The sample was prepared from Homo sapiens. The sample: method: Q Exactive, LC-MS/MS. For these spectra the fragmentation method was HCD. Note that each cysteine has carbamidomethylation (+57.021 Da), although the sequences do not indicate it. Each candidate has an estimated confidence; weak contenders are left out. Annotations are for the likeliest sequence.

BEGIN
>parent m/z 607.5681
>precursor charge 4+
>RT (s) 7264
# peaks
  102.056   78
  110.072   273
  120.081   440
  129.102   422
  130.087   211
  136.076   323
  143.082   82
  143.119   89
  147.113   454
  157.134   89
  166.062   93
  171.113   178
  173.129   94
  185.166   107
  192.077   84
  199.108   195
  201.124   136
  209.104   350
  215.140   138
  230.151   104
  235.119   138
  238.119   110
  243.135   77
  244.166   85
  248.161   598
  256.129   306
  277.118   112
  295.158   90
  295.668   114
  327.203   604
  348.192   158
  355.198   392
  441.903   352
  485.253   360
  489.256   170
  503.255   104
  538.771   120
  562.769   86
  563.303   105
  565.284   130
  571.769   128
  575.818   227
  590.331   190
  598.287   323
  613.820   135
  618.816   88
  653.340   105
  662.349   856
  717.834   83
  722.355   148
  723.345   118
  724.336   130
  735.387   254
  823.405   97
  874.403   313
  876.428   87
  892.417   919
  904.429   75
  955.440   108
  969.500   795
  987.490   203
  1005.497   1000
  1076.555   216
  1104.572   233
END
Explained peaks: 102.056 is a1 | 110.072 is imm. H | 129.102 is y1-H2O | 130.087 is y1-NH3 | 136.076 is imm. Y | 143.119 is int(AV-CO) | 147.113 is y1 | 171.113 is int(AV) | 173.129 is int(VT-CO) | 199.108 is int(PT) | 201.124 is int(VT) | 209.104 is int(HA) | 215.140 is a2 | 230.151 is y2-H2O | 235.119 is int(PH) | 238.119 is int(PTG-H2O) | 243.135 is b2 | 248.161 is y2 | 256.129 is int(PTG) | 355.198 is int(VPTG) | 441.903 is y13 3+ | 485.253 is y9 2+ | 503.255 is b8 2+ | 563.303 is y11 2+ | 565.284 is y5 | 613.820 is y12 2+ | 653.340 is y13-H2O 2+ | 662.349 is y13 2+ | 735.387 is y7 | 874.403 is b7-H2O | 892.417 is b7 | 969.500 is y9 | 987.490 is b8-H2O | 1005.497 is b8 | 1104.572 is b9
Possible sequences: {"EIQRYSDLVPTGVPHAVTTDTK": "very strong"}
Precursor mass error: -0.4 ppm
Bond coverage: 11 of 21
Source protein: Cytochrome P450 2C8 (CYP2C8, P10632)
Species: Homo sapiens
Precursor neutral mass: 2426.243 Da